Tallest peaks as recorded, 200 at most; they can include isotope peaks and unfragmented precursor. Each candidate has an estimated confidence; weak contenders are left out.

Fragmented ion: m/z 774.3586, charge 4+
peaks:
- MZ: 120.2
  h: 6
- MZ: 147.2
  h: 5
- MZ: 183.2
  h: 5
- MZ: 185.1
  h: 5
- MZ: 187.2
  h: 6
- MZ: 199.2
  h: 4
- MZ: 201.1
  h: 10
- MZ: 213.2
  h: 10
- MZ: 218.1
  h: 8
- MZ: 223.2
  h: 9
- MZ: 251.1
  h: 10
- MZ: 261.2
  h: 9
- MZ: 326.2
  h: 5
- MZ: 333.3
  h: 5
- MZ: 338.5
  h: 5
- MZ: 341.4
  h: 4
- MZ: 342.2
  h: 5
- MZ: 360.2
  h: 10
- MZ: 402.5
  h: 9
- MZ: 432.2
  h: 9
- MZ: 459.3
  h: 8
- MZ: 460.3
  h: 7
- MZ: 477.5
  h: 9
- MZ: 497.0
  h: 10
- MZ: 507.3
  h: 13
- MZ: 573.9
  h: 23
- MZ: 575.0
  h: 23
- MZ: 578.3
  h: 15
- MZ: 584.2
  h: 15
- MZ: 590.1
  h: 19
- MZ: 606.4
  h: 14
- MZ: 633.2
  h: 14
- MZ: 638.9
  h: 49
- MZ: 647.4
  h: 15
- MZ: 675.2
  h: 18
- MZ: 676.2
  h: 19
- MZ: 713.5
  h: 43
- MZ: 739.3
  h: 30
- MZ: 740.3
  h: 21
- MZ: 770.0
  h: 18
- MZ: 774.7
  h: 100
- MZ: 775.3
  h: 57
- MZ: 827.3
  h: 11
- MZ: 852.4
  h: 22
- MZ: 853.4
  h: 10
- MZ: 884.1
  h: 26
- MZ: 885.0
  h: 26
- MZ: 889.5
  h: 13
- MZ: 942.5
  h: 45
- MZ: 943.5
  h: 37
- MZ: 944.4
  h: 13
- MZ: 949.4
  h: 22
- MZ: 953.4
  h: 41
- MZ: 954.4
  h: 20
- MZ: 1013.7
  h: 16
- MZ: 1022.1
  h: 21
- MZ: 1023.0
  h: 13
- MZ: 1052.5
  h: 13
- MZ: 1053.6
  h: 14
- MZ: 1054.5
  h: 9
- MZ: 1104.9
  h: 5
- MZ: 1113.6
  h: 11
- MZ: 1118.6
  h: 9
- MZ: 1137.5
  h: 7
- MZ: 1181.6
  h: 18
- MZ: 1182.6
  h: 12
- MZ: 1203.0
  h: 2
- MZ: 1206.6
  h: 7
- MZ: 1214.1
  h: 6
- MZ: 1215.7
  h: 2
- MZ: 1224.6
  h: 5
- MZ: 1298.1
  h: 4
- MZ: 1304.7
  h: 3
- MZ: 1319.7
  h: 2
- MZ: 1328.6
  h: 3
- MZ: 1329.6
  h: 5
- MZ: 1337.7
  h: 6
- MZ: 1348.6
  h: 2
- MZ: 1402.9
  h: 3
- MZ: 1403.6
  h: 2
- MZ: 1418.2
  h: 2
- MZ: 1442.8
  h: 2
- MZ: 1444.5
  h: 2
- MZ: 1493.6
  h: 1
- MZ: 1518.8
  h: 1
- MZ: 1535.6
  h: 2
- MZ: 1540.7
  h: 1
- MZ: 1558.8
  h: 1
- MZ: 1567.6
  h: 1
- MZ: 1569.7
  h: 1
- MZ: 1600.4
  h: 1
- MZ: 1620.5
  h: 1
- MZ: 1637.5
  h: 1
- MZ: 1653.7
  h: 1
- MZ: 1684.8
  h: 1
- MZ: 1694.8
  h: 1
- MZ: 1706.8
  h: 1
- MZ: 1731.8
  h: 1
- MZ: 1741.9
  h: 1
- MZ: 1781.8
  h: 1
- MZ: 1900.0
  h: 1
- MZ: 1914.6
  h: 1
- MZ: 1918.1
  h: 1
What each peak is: 638.9 (b17+++), 713.5 (b13++), 953.4 (y9), 739.3 (y7), 884.1 (b16++), 852.4 (y8), 1022.1 (b18++), 954.4 (y9 isotope), 1181.6 (y11), 675.2 (b6), 647.4 (a6 or b12-H2O++), 1052.5 (y10), 1182.6 (y11 isotope), 853.4 (y8 isotope), 497.0 (b9++), 251.1 (b2), 201.1 (y2-NH3), 223.2 (a2), 477.5 (y9++), 218.1 (y2), 120.2 (imm(F)), 338.5 (b6++), 147.2 (y1), 333.3 (y3), 1329.6 (y24++), 1328.6 (y12), 1442.8 (y13)
Interpretation: HIEGTHESTATM[Oxidation]NLNNFEVTLSM[Oxidation]ATDAK
Posterior probability: 99%
Lower-ranked matches: none found
Share of listed intensity explained: 36%
Protein match: Apolipoprotein Bb, tandem duplicate 1 isoform X1 (apobb.1, A0A8M2B7H0)
Species: Danio rerio
Residues the ladder does not order: H1-I2, E3-G4, T5-H6, E7-T9, A10-N13, L14-N15, S22-T25

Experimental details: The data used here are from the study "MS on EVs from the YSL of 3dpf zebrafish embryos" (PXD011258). The sample material stems from Danio rerio. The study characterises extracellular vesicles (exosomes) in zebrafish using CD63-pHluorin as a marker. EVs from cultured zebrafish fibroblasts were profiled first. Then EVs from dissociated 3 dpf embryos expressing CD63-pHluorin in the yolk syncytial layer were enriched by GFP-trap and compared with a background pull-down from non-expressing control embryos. Experimental condition: material: extracellular vesicles. For digestion, trypsin was used. Fragmentation by HCD; spectra measured on LTQ Orbitrap. Fragments were measured at unit resolution, so match them within 0.5 m/z.